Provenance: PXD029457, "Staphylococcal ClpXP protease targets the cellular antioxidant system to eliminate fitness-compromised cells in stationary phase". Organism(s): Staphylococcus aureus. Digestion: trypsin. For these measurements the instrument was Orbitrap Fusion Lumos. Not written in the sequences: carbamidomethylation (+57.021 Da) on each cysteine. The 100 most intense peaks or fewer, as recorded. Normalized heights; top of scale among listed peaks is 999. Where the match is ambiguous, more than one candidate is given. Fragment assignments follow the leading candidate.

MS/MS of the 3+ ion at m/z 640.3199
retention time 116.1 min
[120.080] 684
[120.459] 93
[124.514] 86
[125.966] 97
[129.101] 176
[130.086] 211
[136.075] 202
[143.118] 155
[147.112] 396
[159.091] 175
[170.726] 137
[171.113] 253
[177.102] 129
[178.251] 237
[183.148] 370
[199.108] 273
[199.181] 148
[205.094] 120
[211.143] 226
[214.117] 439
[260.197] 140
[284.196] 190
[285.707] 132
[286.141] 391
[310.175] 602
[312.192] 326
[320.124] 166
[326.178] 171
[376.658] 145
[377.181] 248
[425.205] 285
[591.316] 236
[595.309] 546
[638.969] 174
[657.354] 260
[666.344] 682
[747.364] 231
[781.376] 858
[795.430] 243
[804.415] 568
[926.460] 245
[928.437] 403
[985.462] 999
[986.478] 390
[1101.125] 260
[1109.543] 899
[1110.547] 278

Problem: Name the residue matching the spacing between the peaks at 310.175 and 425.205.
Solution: Taking the difference yields 115.030, in agreement with aspartate (D), residue mass 115.027.

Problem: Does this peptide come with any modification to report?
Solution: The answer is no.

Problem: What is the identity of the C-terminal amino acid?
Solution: It is lysine (K).

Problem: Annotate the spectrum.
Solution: 985.462 [y9], 781.376 [y7], 120.080 [imm. F], 666.344 [y6], 310.175 [y2], 595.309 [y5], 214.117 [b2], 928.437 [y8], 147.112 [y1], 286.141 [internal GID], 425.205 [y3], 171.113 [internal LG], 377.181 [b3], 591.316 [b5], 130.086 [y1-NH3], 136.075 [imm. Y], 129.101 [y1-H2O], 320.124 [internal GFD], 143.118 [internal LG-CO]

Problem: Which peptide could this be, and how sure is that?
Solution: VNYLTETLGFDAGIDYK [99%]